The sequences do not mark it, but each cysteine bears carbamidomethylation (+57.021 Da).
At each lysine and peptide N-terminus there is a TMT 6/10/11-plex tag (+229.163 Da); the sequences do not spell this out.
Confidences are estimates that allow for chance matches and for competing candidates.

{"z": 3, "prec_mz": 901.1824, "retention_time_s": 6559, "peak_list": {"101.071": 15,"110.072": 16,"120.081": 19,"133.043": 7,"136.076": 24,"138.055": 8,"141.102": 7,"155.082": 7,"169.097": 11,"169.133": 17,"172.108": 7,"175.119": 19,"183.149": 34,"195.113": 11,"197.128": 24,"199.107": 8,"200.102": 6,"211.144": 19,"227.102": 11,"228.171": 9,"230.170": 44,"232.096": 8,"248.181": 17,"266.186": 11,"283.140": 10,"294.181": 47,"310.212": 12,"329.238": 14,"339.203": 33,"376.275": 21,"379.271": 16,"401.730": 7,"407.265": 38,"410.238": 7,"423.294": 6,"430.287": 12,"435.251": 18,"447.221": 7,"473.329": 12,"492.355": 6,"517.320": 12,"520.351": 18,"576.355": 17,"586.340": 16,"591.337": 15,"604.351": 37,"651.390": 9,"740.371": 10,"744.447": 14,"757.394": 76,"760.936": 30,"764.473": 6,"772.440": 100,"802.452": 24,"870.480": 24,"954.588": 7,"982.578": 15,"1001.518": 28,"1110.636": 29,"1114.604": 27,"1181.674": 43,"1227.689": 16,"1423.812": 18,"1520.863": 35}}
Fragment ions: y1 +R at 175.119, y7 at 757.394, y8 +L at 870.480, y9 +M at 1001.518, y10 +L at 1114.604, y11 +I at 1227.689, y13 +PV at 1423.812, y14 +P at 1520.863, y14++ at 760.936, b1 +V at 329.238, b2 +T at 430.287, b3 +S at 517.320, b4 +S at 604.351, b6 +PA at 772.440, b8 +PI at 982.578, b9 +Q at 1110.636, b10 +A at 1181.674, y7-NH3 at 740.371, b4-H2O at 586.340, a4 at 576.355, a6 at 744.447, a8 at 954.588, PA-CO internal at 141.102, PG internal at 155.082, PA internal at 169.097, PV-CO internal at 169.133, QA-CO internal at 172.108, PI-CO internal at 183.149, PP internal at 195.113, PV internal at 197.128, QA internal at 200.102, PI internal at 211.144, PGQ internal at 283.140, PPV internal at 294.181, PVI internal at 310.212, PIQ internal at 339.203, PPVI internal at 407.265, APIQ internal at 410.238, PVIL internal at 423.294, PPVIL internal at 520.351, PPVILM internal at 651.390, imm. Q at 101.071, cleaved tag at 230.170
Leading candidate: VTSSPAPIQAPPVILMLPGQSVNR
Match confidence: very strong, 99%
Runners-up: none
Chemical formula: C118[13C]4H206N31[15N]O34S; Calculated mass: 2700.5199 Da; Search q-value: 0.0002; Source protein: Inter-alpha-trypsin inhibitor heavy chain 4 (ITIH4, A0A8C0M760); Position in protein: 778-801; Taxon: Canis lupus; Neutral mass: 2700.525 Da; Stretches of unproven order: P5-A6, P7-I8, P12-V13, P18-N23

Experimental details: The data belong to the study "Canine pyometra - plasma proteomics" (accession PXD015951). The sample under study is from Canis lupus familiaris. Recorded for this sample: material: blood plasma. Cleavage enzyme: trypsin. Spectrometer: Q Exactive Plus.